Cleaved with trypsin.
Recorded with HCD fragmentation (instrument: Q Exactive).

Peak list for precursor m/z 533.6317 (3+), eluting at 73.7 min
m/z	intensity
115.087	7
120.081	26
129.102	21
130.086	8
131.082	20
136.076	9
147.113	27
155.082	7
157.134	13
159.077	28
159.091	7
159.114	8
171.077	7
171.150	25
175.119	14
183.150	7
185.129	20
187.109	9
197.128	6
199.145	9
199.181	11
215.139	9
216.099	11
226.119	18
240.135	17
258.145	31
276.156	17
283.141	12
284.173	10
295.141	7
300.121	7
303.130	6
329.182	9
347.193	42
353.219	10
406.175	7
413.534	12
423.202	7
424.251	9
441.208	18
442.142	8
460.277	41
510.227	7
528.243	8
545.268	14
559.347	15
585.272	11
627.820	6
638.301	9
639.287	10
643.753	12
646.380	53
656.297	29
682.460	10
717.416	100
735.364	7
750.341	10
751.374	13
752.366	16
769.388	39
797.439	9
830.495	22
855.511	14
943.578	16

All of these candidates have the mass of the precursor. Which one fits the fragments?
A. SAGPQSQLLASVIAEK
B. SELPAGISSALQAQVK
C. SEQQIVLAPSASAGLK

Which one? A, SAGPQSQLLASVIAEK. Matched ions (b and y): 15 for A, 1 for B and 2 for C.

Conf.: very high, 99%
Assigned peaks: 129.102: y1-H2O, 130.086: y1-NH3, 131.082: a2, 147.113: y1, 155.082: GP internal, 157.134: LA-CO internal, 159.077: b2, 159.114: SV-CO internal, 185.129: LA internal, 187.109: SV internal, 216.099: b3, 226.119: PQ internal, 258.145: y2-H2O, 276.156: y2, 283.141: GPQ internal, 295.141: b4-H2O, 329.182: y3-H2O, 347.193: y3, 423.202: b5-H2O, 441.208: b5, 460.277: y4, 510.227: b6-H2O, 528.243: b6, 559.347: y5, 646.380: y6, 656.297: b7, 717.416: y7, 751.374: b8-H2O, 752.366: b8-NH3, 769.388: b8, 830.495: y8, 943.578: y9